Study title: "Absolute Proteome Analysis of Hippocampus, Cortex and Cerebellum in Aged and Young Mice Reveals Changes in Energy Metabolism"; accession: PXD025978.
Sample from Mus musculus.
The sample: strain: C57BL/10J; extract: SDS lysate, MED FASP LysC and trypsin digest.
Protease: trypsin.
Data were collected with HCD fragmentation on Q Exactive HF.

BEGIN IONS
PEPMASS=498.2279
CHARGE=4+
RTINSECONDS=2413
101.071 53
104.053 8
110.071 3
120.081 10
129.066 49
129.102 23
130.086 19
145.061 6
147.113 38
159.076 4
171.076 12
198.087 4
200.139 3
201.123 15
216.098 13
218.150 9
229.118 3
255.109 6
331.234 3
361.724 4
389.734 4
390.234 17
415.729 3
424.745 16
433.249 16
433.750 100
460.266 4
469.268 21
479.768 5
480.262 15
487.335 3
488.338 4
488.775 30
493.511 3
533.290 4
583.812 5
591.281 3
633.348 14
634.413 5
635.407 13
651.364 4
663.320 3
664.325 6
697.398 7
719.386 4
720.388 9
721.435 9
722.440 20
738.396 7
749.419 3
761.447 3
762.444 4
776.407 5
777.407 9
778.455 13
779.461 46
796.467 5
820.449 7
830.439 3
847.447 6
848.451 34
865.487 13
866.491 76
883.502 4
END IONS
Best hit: MDAEFGHDSGFEVRHQK
Confidence in the match: 60%
Precursor neutral mass: 1988.882 Da
Ions assigned:
147.113 → y1
129.102 → y1-H2O
130.086 → y1-NH3
101.071 → Imm-Q
104.053 → Imm-M
110.071 → Imm-H
120.081 → Imm-F